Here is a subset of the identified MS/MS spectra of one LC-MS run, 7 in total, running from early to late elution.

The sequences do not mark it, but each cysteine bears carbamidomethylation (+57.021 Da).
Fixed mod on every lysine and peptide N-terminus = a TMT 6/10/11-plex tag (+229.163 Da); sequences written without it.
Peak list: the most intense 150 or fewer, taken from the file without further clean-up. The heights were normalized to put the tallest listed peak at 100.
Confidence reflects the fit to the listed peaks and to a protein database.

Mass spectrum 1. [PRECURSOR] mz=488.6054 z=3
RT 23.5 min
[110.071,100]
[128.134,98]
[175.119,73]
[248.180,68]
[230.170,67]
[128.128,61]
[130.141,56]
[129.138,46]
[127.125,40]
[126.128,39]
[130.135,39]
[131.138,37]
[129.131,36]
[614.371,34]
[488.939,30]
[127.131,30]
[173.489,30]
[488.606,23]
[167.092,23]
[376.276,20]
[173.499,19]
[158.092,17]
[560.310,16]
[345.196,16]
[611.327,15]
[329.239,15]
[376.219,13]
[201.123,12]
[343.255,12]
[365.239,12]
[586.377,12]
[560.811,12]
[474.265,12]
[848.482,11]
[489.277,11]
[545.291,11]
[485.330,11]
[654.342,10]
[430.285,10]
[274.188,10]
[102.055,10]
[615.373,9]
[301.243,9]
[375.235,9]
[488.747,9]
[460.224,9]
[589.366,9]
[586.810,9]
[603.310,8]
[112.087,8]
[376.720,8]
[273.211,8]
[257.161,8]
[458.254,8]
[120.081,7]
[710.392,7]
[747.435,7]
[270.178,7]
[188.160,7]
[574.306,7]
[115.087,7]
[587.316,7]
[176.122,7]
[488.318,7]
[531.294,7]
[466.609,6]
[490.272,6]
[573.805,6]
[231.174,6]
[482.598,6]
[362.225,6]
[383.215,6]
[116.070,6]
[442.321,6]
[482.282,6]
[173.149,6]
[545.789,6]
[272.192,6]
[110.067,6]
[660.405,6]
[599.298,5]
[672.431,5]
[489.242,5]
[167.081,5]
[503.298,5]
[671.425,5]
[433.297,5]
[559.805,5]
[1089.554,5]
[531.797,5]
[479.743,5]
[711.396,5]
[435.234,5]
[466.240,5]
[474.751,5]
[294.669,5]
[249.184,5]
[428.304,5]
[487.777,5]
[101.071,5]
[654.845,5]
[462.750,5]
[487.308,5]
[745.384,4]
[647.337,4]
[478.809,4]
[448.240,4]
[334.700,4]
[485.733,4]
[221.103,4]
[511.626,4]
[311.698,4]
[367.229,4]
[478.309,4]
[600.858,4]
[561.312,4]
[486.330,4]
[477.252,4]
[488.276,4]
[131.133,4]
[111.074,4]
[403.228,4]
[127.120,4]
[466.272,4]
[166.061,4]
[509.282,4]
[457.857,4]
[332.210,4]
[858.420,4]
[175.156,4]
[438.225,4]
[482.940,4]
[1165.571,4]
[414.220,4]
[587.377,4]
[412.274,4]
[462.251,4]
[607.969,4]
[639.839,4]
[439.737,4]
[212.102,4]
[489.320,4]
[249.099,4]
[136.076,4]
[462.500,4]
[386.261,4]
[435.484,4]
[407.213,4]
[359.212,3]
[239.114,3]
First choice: DDRTSATLTVR (firm)
Share of listed intensity explained: 51%
Peak annotations:
y1: 175.119
y2: 274.188
y3: 375.235
y5: 589.366
y6: 660.405
y7: 747.435
y8: 848.482
y10(2+): 560.310
b1: 345.196
b2: 460.224
b6(2+): 438.225
b8(2+): 545.291
y1-NH3: 158.092
y2-NH3: 257.161
b3-NH3: 599.298
b6-NH3: 858.420
b7-H2O(2+): 479.743
b9-H2O(2+): 586.810
prec-H2O(3+): 482.598
prec(3+): 488.606
immonium R-NH3: 112.087
intact tag: 230.170
reporter: 126.128
reporter: 127.120
reporter: 127.125
reporter: 127.131
reporter: 128.128
reporter: 128.134
reporter: 129.131
reporter: 129.138
reporter: 130.135
reporter: 130.141
reporter: 131.133
reporter: 131.138
y1+i: 176.122
intact tag+i: 231.174
prec(3+)+i: 488.939
prec(3+)+2i: 489.277
b8(2+)+i: 545.789
y10(2+)+i: 560.811
y10(2+)+2i: 561.312
b9-H2O(2+)+i: 587.316
Another precursor seems to contribute: VVGEHVEVHAR/3 at m/z 487.61, with y3 383.215, b2 428.304, y4 482.282, b3 485.330, y5 611.327, b4 614.371, y6 710.392

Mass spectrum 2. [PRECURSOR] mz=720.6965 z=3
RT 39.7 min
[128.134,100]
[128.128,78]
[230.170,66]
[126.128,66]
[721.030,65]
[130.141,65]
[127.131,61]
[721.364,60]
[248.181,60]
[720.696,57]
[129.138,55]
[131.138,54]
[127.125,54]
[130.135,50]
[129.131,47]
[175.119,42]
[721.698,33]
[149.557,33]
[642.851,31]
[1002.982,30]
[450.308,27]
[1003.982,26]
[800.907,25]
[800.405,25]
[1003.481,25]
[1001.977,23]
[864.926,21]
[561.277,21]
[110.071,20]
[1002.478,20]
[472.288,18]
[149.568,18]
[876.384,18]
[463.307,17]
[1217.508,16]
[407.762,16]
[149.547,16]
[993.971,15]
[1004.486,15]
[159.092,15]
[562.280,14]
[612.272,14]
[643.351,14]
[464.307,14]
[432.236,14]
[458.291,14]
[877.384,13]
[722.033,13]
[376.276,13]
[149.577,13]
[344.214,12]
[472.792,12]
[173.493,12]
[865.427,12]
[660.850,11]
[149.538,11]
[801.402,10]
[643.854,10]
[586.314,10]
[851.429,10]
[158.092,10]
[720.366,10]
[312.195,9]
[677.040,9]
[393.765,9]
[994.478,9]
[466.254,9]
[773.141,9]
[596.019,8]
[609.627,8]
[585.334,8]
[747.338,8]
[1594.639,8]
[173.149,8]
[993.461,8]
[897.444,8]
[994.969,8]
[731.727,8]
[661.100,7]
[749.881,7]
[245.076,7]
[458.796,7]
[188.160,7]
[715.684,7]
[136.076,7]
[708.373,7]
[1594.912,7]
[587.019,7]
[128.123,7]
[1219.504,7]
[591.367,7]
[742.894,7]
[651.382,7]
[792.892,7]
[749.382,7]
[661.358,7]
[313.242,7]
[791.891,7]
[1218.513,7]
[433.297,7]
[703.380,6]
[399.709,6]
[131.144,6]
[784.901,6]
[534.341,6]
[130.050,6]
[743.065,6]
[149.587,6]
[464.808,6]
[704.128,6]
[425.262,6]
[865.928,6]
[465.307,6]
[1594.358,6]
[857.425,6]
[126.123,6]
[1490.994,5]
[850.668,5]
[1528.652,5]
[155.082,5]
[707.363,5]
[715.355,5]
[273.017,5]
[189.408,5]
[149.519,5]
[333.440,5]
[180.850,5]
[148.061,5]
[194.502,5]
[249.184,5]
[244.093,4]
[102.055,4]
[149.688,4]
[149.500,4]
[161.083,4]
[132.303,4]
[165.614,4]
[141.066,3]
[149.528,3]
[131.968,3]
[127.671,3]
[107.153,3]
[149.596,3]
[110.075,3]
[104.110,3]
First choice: NQNKPEDEADEWAR (firm)
Share of listed intensity explained: 59%
Peak annotations:
y1: 175.119
y3: 432.236
y4: 561.277
y6: 747.338
y7: 876.384
y10: 1217.508
b1: 344.214
b3: 586.314
b4(2+): 472.288
b6(2+): 585.334
b7(2+): 642.851
b9(2+): 742.894
b10(2+): 800.405
b11(2+): 864.926
y1-NH3: 158.092
b10-NH3(2+): 791.891
prec(3+): 720.696
immonium E: 102.055
immonium W: 159.092
intact tag: 230.170
reporter: 126.123
reporter: 126.128
reporter: 127.125
reporter: 127.131
reporter: 128.123
reporter: 128.128
reporter: 128.134
reporter: 129.131
reporter: 129.138
reporter: 130.135
reporter: 130.141
reporter: 131.138
reporter: 131.144
b4(2+)+i: 472.792
y4+i: 562.280
b7(2+)+i: 643.351
b7(2+)+2i: 643.854
prec(3+)+i: 721.030
prec(3+)+2i: 721.364
prec(3+)+3i: 721.698
b10(2+)+i: 800.907
b10(2+)+2i: 801.402
b11(2+)+i: 865.427
b11(2+)+2i: 865.928
y7+i: 877.384
y10+i: 1218.513

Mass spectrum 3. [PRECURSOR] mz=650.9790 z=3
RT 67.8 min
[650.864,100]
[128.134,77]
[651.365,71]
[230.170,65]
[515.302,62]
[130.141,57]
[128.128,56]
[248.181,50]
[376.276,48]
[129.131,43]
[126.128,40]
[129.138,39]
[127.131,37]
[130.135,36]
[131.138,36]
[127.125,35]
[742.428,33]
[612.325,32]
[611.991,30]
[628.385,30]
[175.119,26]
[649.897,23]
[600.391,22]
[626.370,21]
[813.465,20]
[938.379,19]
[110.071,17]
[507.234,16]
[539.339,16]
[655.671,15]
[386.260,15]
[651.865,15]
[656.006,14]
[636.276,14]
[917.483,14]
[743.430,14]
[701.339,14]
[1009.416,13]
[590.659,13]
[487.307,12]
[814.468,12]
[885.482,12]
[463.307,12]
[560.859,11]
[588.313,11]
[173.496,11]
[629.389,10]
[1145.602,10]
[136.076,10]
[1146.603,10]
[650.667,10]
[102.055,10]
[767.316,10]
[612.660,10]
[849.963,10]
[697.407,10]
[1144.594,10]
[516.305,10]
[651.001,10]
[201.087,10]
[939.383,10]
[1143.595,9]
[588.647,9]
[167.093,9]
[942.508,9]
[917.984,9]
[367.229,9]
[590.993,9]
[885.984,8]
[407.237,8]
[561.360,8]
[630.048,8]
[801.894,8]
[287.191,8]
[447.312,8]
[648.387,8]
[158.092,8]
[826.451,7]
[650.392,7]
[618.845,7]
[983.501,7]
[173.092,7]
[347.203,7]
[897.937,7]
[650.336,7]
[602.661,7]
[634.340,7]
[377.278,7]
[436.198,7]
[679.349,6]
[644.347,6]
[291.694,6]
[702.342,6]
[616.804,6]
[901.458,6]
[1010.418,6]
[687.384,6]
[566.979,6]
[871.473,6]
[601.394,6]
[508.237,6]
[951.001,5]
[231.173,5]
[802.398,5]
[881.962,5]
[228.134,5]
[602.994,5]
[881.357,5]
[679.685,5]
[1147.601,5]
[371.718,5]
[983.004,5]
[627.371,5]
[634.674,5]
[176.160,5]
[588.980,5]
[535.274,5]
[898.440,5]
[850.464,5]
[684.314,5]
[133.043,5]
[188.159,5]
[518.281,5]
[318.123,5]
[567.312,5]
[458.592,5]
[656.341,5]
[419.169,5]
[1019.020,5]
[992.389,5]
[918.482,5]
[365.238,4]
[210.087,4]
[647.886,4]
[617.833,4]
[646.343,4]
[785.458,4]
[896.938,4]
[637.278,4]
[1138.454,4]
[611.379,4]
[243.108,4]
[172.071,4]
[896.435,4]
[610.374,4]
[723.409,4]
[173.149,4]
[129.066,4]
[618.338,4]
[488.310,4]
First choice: GVEINAEAGNMEATCR (firm)
Share of listed intensity explained: 48%
Peak annotations:
y1: 175.119
y3: 436.198
y4: 507.234
y5: 636.276
y6: 767.316
y7: 881.357
y8: 938.379
y9: 1009.416
y10: 1138.454
b1: 287.191
b2: 386.260
b3: 515.302
b4: 628.385
b5: 742.428
b6: 813.465
b7: 942.508
y1-NH3: 158.092
y2-NH3: 318.123
y3-NH3: 419.169
y3-NH3(2+): 210.087
y9-NH3: 992.389
b4-H2O: 610.374
a3: 487.307
a4: 600.391
internal-AGN: 243.108
immonium E: 102.055
immonium C(cam): 133.043
intact tag: 230.170
reporter: 126.128
reporter: 127.125
reporter: 127.131
reporter: 128.128
reporter: 128.134
reporter: 129.131
reporter: 129.138
reporter: 130.135
reporter: 130.141
reporter: 131.138
intact tag+i: 231.173
a3+i: 488.310
y4+i: 508.237
b3+i: 516.305
a4+i: 601.394
b4+i: 629.389
y5+i: 637.278
b5+i: 743.430
b6+i: 814.468
y8+i: 939.383
y9+i: 1010.418

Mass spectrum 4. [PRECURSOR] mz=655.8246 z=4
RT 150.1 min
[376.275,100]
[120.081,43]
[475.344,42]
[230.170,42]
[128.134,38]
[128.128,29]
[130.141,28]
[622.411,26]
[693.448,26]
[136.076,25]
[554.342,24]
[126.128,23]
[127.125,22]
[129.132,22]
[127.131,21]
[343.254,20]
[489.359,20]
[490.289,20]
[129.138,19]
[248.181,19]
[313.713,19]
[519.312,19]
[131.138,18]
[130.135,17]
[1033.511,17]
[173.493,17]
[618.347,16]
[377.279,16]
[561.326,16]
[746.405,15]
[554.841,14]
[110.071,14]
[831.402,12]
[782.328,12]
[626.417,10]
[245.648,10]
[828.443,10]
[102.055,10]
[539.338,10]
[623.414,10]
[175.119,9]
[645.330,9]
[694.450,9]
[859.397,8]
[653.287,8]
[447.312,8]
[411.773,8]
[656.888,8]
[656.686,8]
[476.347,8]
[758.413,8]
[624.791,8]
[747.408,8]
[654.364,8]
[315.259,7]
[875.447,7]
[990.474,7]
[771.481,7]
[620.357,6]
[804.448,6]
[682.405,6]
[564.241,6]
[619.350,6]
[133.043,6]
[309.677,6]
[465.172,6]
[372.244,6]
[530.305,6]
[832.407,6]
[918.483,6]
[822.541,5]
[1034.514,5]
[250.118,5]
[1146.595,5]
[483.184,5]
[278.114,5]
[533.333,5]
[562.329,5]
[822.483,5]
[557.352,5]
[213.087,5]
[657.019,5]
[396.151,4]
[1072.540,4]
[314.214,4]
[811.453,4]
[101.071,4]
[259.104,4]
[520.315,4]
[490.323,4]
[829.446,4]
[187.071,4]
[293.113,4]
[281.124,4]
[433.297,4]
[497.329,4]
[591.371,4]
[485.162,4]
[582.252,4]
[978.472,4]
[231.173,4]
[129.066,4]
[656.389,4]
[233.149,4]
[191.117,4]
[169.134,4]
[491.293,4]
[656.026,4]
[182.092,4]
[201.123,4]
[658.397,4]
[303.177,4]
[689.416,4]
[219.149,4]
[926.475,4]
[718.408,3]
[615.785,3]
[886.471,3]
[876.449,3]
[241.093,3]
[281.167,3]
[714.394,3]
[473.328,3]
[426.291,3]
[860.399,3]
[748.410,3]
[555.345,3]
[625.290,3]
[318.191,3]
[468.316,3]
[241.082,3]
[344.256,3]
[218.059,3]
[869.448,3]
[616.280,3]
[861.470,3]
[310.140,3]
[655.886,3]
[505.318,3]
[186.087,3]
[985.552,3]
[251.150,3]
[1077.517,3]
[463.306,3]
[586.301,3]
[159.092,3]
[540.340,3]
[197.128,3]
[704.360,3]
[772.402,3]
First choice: LM[Oxidation]AGQEDSNGCINYEAFVK (firm)
Share of listed intensity explained: 57%
Peak annotations:
y1: 376.275
y2: 475.344
y3: 622.411
y4: 693.448
y5: 822.483
y6: 985.552
b1: 343.254
b2: 490.289
b3: 561.326
b4: 618.347
b5: 746.405
b6: 875.447
b7: 990.474
b2-CH4SO: 426.291
b3-CH4SO: 497.329
b5-CH4SO: 682.405
b6-CH4SO: 811.453
b7-CH4SO: 926.475
a1: 315.259
a3: 533.333
a5: 718.408
internal-SNG-H2O: 241.093
internal-SNG: 259.104
immonium Q: 101.071
immonium E: 102.055
immonium F: 120.081
immonium C(cam): 133.043
immonium Y: 136.076
intact tag: 230.170
reporter: 126.128
reporter: 127.125
reporter: 127.131
reporter: 128.128
reporter: 128.134
reporter: 129.132
reporter: 129.138
reporter: 130.135
reporter: 130.141
reporter: 131.138
intact tag+i: 231.173
b1+i: 344.256
y1+i: 377.279
y2+i: 476.347
b2+i: 491.293
b3+i: 562.329
b4+i: 619.350
y3+i: 623.414
y4+i: 694.450
b5+i: 747.408
b5+2i: 748.410
b6+i: 876.449
Another precursor seems to contribute: IFQADNDLPVHLK/3 at m/z 656.71, with y2 489.359, b2 490.323, y3 626.417, b4 689.416, b5 804.448, y5 822.541, b6 918.483, b7 1033.511, b8 1146.595

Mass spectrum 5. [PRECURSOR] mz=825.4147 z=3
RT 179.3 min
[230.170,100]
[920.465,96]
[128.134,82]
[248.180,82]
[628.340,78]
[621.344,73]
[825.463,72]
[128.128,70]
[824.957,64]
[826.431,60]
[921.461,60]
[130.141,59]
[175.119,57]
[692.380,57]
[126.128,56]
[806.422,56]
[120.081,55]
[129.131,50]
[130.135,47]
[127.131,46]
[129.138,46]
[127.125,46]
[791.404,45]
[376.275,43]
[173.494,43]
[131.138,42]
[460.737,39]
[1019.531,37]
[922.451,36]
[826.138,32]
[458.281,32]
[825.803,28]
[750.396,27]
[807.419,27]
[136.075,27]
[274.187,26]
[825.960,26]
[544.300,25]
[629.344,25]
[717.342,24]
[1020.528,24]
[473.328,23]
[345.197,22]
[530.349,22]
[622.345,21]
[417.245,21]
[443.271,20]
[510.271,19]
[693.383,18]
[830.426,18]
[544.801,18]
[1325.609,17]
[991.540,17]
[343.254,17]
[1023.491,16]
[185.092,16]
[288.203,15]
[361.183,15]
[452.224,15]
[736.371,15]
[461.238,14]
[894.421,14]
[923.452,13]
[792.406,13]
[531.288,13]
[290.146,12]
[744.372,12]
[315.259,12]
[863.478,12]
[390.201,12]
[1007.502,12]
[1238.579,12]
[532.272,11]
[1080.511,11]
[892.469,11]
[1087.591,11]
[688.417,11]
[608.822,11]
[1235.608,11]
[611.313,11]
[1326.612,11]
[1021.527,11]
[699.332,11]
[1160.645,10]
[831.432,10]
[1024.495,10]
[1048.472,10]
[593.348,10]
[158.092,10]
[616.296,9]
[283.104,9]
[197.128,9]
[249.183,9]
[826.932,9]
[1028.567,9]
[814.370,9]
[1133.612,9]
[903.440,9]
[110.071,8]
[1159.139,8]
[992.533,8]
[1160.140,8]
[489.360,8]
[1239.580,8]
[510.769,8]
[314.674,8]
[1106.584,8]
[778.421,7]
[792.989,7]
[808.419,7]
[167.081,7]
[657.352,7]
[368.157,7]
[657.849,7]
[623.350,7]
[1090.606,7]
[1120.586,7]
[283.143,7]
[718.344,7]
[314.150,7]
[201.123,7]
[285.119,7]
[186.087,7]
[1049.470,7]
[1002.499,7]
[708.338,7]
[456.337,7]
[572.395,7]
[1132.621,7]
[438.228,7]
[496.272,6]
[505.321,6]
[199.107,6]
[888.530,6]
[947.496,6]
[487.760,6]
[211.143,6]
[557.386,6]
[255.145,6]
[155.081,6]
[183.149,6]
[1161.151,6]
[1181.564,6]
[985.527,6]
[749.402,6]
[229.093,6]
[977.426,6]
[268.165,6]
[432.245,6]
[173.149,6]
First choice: DLYANNVLSGGTTM[Oxidation]YPGIADR via the M+1 peak (good)
Share of listed intensity explained: 50%
Peak annotations:
y1: 175.119
y2: 290.146
y3: 361.183
y5: 531.288
y6: 628.340
y6(2+): 314.674
y7: 791.404
b1: 345.197
b2: 458.281
b3: 621.344
b4: 692.380
b5: 806.422
b6: 920.465
b7: 1019.531
b8: 1132.621
y1-NH3: 158.092
y6-NH3: 611.313
b6-NH3: 903.440
b7-NH3: 1002.499
a3: 593.348
a6: 892.469
a7: 991.540
internal-PGI: 268.165
immonium Y: 136.075
intact tag: 230.170
reporter: 126.128
reporter: 127.125
reporter: 127.131
reporter: 128.128
reporter: 128.134
reporter: 129.131
reporter: 129.138
reporter: 130.135
reporter: 130.141
reporter: 131.138
b3+i: 622.345
b3+2i: 623.350
y6+i: 629.344
b4+i: 693.383
y7+i: 792.406
b5+i: 807.419
b5+2i: 808.419
b6+i: 921.461
b7+i: 1020.528
b7+2i: 1021.527

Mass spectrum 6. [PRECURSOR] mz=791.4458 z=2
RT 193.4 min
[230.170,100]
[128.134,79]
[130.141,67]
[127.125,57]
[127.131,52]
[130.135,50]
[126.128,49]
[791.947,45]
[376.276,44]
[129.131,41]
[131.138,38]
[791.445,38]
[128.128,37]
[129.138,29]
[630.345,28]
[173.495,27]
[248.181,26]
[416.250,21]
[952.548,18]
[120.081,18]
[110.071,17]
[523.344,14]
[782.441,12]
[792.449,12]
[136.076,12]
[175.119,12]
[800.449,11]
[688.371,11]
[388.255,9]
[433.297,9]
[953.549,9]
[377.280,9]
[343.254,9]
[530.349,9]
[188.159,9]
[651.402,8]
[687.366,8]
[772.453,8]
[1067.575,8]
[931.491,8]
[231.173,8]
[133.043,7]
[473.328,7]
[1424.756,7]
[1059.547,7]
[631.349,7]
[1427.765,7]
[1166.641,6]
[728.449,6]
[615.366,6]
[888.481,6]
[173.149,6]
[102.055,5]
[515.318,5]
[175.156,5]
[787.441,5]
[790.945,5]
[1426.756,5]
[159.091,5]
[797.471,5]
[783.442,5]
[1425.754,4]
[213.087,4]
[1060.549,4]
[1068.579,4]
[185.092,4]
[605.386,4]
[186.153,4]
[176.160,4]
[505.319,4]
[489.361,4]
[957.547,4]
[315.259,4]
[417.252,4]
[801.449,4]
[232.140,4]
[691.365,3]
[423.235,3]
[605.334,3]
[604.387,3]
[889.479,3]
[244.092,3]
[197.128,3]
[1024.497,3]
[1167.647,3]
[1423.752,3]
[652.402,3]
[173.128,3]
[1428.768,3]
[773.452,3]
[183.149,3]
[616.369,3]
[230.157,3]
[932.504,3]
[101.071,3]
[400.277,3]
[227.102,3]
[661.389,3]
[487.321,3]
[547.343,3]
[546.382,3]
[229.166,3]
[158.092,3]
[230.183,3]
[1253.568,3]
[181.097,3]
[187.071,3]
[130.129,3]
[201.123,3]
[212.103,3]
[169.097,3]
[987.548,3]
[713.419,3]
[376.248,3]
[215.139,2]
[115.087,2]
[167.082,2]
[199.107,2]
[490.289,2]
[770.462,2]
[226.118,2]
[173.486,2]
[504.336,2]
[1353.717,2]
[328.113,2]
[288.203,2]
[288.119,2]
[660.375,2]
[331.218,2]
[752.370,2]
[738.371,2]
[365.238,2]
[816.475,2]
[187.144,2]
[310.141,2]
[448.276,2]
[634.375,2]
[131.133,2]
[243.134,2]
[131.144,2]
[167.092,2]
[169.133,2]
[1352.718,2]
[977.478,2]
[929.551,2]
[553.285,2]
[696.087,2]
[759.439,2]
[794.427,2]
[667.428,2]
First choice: WVDGIMQFK (firm)
Share of listed intensity explained: 70%
Peak annotations:
y1: 376.276
y2: 523.344
y3: 651.402
y4: 782.441
y6: 952.548
y7: 1067.575
y8: 1166.641
b1: 416.250
b2: 515.318
b3: 630.345
b4: 687.366
b5: 800.449
b6: 931.491
b7: 1059.547
y3-NH3: 634.375
a1: 388.255
a2: 487.321
a5: 772.453
prec(2+): 791.445
immonium Q: 101.071
immonium F: 120.081
immonium W: 159.091
intact tag: 230.170
reporter: 126.128
reporter: 127.125
reporter: 127.131
reporter: 128.128
reporter: 128.134
reporter: 129.131
reporter: 129.138
reporter: 130.129
reporter: 130.135
reporter: 130.141
reporter: 131.133
reporter: 131.138
reporter: 131.144
intact tag+i: 231.173
y1+i: 377.280
b1+i: 417.252
b3+i: 631.349
y3+i: 652.402
a5+i: 773.452
y4+i: 783.442
prec(2+)+i: 791.947
prec(2+)+2i: 792.449
b5+i: 801.449
y6+i: 953.549
b7+i: 1060.549
y7+i: 1068.579
y8+i: 1167.647

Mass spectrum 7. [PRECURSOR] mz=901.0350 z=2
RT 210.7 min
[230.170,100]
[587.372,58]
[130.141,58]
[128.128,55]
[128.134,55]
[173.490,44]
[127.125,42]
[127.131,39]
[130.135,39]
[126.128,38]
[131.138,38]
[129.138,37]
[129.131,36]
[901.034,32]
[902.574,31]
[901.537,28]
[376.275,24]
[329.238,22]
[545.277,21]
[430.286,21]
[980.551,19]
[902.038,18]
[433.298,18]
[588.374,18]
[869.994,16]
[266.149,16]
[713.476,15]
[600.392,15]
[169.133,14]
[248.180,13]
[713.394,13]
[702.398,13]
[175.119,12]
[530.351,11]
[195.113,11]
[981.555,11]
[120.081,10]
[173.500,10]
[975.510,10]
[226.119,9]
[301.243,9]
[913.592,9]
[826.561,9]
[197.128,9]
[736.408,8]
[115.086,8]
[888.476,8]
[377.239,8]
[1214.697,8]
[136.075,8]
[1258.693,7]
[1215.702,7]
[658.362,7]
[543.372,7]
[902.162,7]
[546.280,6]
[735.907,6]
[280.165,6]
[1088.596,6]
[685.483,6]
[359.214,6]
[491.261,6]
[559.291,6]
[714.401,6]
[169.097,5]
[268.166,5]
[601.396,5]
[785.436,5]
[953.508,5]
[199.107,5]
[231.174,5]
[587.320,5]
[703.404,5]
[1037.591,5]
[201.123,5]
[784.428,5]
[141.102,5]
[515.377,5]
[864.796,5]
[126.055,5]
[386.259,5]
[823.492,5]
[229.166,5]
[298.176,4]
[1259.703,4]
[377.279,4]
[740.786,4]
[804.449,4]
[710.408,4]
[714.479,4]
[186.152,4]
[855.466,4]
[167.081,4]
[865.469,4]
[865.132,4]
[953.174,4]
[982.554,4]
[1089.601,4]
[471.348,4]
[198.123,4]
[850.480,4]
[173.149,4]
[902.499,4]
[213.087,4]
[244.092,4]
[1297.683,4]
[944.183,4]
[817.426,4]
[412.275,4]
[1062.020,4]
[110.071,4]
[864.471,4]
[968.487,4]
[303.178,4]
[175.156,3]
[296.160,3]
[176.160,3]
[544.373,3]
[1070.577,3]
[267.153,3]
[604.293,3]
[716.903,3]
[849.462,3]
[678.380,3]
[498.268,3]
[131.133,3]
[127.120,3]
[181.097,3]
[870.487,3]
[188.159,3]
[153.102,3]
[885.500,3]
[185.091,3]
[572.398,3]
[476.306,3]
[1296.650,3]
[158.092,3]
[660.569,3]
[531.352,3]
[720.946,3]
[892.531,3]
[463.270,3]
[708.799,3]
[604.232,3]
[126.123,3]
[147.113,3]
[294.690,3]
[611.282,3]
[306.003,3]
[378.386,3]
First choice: VTIGLLSWDGPGK (firm)
Share of listed intensity explained: 62%
Peak annotations:
y1: 376.275
y2: 433.298
y3: 530.351
y4: 587.372
y5: 702.398
y6: 888.476
y7: 975.510
y8: 1088.596
y10: 1258.693
b1: 329.238
b2: 430.286
b3: 543.372
b4: 600.392
b5: 713.476
b6: 826.561
b7: 913.592
b9: 1214.697
y8-H2O: 1070.577
b2-H2O: 412.275
a1: 301.243
a3: 515.377
a4: 572.398
a5: 685.483
prec(2+): 901.034
intact tag: 230.170
reporter: 126.123
reporter: 126.128
reporter: 127.120
reporter: 127.125
reporter: 127.131
reporter: 128.128
reporter: 128.134
reporter: 129.131
reporter: 129.138
reporter: 130.135
reporter: 130.141
reporter: 131.133
reporter: 131.138
intact tag+i: 231.174
y1+i: 377.279
y3+i: 531.352
b3+i: 544.373
y4+i: 588.374
b4+i: 601.396
y5+i: 703.404
b5+i: 714.479
prec(2+)+i: 901.537
prec(2+)+2i: 902.038
y8+i: 1089.601
b9+i: 1215.702
y10+i: 1259.703

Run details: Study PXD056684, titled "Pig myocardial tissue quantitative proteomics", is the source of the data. Source species: Sus scrofa domesticus. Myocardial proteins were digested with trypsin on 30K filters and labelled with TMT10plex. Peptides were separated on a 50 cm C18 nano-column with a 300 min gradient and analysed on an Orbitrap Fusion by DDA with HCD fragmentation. Experimental condition: strain: Large White; material: myocardial tissue. The sample was digested using trypsin. The measurements used Orbitrap Fusion as the mass spectrometer and HCD for fragmentation.